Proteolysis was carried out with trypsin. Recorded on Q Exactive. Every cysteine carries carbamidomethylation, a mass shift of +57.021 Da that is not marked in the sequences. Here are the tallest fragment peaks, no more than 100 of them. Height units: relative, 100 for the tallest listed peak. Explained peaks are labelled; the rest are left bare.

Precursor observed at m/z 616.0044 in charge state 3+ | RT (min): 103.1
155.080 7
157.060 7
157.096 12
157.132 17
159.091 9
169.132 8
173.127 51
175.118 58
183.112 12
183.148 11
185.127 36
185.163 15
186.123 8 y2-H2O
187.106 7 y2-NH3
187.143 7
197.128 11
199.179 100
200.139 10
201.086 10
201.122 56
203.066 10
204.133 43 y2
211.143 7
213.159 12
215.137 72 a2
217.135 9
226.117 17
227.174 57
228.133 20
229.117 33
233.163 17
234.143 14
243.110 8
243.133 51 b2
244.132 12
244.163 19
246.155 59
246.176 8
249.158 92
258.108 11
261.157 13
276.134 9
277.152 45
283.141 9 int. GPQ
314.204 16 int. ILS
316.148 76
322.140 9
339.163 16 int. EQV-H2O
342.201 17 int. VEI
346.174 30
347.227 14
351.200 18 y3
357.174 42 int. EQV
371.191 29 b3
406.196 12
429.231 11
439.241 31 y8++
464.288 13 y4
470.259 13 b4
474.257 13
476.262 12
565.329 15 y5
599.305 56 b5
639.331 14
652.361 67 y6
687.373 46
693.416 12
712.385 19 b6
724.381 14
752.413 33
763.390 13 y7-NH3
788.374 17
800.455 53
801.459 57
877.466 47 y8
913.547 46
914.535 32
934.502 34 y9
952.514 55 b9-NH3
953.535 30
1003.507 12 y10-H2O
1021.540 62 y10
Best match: LEQVEILSGPQSTLFGK (99%)
PTMs: none
Molecular formula: C83H136N20O27
Theoretical neutral mass: 1844.9884 Da
Precursor error: +1.6 ppm
Matched intensity: 35%
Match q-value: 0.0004